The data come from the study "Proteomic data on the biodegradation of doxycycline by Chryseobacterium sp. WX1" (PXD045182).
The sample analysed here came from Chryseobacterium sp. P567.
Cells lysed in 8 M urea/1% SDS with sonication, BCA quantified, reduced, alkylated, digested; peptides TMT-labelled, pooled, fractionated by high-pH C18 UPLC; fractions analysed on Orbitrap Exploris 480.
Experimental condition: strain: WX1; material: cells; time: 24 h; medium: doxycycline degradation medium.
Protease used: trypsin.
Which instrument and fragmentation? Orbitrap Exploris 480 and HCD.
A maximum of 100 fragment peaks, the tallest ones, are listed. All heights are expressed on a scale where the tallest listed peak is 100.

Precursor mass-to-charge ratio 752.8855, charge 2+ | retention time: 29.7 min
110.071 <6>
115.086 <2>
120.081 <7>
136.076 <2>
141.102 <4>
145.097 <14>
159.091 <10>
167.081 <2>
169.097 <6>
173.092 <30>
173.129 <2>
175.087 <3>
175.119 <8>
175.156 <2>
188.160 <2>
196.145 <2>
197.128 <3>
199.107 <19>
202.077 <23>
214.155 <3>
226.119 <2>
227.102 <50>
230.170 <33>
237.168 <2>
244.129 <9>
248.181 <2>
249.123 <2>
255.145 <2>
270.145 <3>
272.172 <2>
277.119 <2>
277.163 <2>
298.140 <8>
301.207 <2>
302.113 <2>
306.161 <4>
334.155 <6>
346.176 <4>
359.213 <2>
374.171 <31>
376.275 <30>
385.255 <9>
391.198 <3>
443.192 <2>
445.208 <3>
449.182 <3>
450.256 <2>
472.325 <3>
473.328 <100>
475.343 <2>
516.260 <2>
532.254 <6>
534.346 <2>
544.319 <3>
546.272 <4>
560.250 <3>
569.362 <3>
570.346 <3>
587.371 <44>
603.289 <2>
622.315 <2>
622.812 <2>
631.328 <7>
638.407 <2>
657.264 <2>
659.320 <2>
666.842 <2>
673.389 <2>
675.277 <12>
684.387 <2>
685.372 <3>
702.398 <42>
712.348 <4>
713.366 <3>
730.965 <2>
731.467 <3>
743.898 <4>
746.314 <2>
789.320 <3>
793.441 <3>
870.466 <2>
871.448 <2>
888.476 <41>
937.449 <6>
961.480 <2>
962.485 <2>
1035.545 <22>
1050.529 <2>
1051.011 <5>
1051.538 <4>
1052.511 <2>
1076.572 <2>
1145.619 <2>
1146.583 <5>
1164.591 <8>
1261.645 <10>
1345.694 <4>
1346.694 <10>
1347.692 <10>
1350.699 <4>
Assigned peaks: 120.081 -> imm F | 141.102 -> internal AP-28 | 145.097 -> a2 | 159.091 -> imm W | 169.097 -> internal AP | 173.092 -> b2 | 199.107 -> internal PE-28 | 226.119 -> b3-18 | 227.102 -> internal PE | 230.170 -> cleaved tag | 244.129 -> b3 | 249.123 -> internal EF-28 | 277.119 -> internal EF | 298.140 -> internal APE | 302.113 -> internal WD | 306.161 -> internal FW-28 | 334.155 -> internal FW | 374.171 -> internal PEF | 376.275 -> y1 | 445.208 -> internal APEF | 449.182 -> internal FWD | 473.328 -> y2 | 560.250 -> internal PEFW | 569.362 -> y3-18 | 570.346 -> y3-17 | 587.371 -> y3 | 622.315 -> y8-18^2 | 622.812 -> y8-17^2 | 631.328 -> y8^2 | 666.842 -> y9^2 | 675.277 -> internal PEFWD | 684.387 -> y4-18 | 685.372 -> y4-17 | 702.398 -> y4 | 789.320 -> internal PEFWDN | 870.466 -> y5-18 | 871.448 -> y5-17 | 888.476 -> y5 | 1035.545 -> y6 | 1146.583 -> y7-18 | 1164.591 -> y7 | 1261.645 -> y8
Assignment: TAAPEFWDNPK(+229.16) (almost certain)
Formula: C67[13C]4H102N15[15N]O20
Calculated monoisotopic mass: 1503.7561 Da
Error: +0.2 ppm
Bonds covered: 9 of 10
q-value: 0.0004
Measured neutral mass: 1503.756 Da